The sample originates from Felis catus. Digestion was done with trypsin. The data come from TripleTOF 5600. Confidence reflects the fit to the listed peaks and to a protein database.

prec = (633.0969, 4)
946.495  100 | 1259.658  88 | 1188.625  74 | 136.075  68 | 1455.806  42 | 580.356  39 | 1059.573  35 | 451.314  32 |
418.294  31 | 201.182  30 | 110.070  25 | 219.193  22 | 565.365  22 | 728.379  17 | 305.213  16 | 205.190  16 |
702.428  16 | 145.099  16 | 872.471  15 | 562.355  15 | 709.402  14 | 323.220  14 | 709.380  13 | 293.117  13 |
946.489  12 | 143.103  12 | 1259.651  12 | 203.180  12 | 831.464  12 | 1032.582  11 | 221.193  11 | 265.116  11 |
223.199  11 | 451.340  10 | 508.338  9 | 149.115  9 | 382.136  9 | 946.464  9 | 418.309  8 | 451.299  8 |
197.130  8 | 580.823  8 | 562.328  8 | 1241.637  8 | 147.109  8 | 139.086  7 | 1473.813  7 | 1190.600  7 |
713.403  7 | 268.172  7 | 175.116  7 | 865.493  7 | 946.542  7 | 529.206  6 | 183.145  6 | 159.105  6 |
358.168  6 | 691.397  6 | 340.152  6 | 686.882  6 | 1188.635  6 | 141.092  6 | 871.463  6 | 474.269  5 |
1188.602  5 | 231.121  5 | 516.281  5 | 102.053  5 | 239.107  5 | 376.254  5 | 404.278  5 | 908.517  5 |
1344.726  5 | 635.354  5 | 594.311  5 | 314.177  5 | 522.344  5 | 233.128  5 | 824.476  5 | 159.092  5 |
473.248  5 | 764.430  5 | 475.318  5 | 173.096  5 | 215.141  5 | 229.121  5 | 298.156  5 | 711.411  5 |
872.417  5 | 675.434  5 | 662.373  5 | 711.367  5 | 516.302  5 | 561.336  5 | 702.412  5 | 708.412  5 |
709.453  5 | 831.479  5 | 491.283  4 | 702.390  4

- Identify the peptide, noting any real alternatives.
  1. [iTRAQ8plex]-LFHEDIEALTAIYEEK[iTRAQ8plex] (0.99)

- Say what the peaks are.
  110.070 immonium H, 136.075 immonium Y, 197.130 internal LT-H2O, 215.141 internal LT, 305.213 cleaved tag, 382.136 internal HED, 418.294 b1+, 451.314 y1+, 529.206 internal FHED, 562.355 y2-H2O+, 565.365 b2+, 580.356 y2+, 662.373 y9-H2O++, 686.882 b9++, 691.397 y3-H2O+, 702.428 b3+, 709.402 y3+, 728.379 b10-H2O++, 831.464 b4+, 872.471 y4+, 946.495 b5+, 1059.573 b6+, 1188.625 b7+, 1241.637 b8-H2O+, 1259.658 b8+, 1455.806 b10-H2O+, 1473.813 b10+

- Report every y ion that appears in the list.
  y1, y2, y3 and y4.

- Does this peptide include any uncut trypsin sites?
  No, none.

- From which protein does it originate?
  Protein kinase domain-containing protein (CABP1, A0ABI8APY5), residues 371 to 386.

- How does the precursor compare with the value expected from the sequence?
  m/z (calc) = 633.0979; error = -1.5 ppm.